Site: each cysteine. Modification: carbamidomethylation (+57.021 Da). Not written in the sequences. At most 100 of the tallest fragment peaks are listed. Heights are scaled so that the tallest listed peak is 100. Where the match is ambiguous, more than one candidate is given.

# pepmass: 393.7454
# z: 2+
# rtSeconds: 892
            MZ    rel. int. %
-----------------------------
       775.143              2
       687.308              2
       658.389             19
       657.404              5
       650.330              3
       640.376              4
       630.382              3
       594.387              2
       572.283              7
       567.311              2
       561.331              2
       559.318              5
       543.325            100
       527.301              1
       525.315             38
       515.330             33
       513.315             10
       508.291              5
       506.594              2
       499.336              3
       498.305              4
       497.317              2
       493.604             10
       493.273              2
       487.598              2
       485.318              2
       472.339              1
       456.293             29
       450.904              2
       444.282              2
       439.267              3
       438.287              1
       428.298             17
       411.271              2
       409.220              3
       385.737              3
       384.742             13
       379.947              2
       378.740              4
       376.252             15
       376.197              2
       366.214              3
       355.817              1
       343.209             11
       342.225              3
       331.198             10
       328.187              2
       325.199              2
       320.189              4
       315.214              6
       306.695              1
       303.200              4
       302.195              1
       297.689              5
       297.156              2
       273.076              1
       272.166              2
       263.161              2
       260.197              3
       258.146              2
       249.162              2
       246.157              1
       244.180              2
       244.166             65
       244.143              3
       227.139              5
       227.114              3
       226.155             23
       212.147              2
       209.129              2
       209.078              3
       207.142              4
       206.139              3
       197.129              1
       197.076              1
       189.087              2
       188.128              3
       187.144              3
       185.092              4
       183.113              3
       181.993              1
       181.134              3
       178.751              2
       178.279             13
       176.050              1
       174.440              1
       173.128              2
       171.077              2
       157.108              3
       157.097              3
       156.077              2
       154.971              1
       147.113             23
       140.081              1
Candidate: RSVLSPK
Certainty: almost certain
Modified residues: none; Elemental formula: C34H63N11O10; Theoretical neutral mass: 785.4759 Da; Share of listed intensity explained: 65%; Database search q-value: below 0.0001; Neutral mass: 785.476 Da
Identified fragments: 147.113: y1+; 244.166: y2+; 331.198: y3+; 444.282: y4+; 630.382: y6+; 244.143: b2+; 343.209: b3+; 456.293: b4+; 543.325: b5+; 272.166: b5++; 640.376: b6+; 226.155: y2-H2O+; 227.139: y2-NH3+; 227.114: b2-NH3+; 325.199: b3-H2O+; 438.287: b4-H2O+; 439.267: b4-NH3+; 525.315: b5-H2O+; 263.161: b5-H2O++; 315.214: a3+; 428.298: a4+; 515.330: a5+; 384.742: precursor-H2O++; 157.097: int SP-CO; 185.092: int SP

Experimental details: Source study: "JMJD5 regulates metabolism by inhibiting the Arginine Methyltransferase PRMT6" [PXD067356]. Organisms in this study: Homo sapiens and Mus musculus. Experimental condition: genotype: JMJD5 catalytically dead mutant. Proteins were proteolysed with trypsin. Note that the data were acquired on Orbitrap Fusion Lumos with HCD fragmentation.